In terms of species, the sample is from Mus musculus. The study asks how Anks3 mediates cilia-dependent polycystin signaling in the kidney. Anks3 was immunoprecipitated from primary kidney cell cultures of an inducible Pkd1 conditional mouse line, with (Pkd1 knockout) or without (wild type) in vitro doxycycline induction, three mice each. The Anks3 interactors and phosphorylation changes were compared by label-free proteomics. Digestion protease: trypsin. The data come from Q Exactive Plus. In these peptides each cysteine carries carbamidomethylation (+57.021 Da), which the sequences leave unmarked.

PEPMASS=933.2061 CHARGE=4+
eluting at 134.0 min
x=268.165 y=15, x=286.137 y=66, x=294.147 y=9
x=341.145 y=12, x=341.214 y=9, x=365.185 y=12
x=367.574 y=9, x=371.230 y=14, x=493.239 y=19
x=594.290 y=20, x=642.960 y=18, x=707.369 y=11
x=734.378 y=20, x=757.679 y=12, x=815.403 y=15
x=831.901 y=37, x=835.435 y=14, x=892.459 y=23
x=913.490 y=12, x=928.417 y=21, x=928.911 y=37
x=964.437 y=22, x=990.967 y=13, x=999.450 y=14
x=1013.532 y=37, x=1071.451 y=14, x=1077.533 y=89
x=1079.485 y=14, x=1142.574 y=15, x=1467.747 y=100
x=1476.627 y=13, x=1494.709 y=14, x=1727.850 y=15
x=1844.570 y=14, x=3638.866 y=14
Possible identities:
1. VVPENLGLQEGTHELCYNAACALIGQGQLTQAM(ox)K - uncertain
Observed mass: 3728.795 Da
Assignments:
x=268.165 y=15 ?, x=286.137 y=66 ?, x=294.147 y=9 y2
x=341.145 y=12 internal-PEN, x=341.214 y=9 ?, x=365.185 y=12 y3
x=367.574 y=9 ?, x=371.230 y=14 ?, x=493.239 y=19 y4
x=594.290 y=20 y5, x=642.960 y=18 ?, x=707.369 y=11 y6
x=734.378 y=20 ?, x=757.679 y=12 ?, x=815.403 y=15 ?
x=831.901 y=37 ?, x=835.435 y=14 y7, x=892.459 y=23 y8
x=913.490 y=12 ?, x=928.417 y=21 ?, x=928.911 y=37 ?
x=964.437 y=22 ?, x=990.967 y=13 ?, x=999.450 y=14 ?
x=1013.532 y=37 y10-CH4SO, x=1071.451 y=14 ?, x=1077.533 y=89 y10
x=1079.485 y=14 ?, x=1142.574 y=15 ?, x=1467.747 y=100 ?
x=1476.627 y=13 ?, x=1494.709 y=14 ?, x=1727.850 y=15 ?
x=1844.570 y=14 ?, x=3638.866 y=14 ?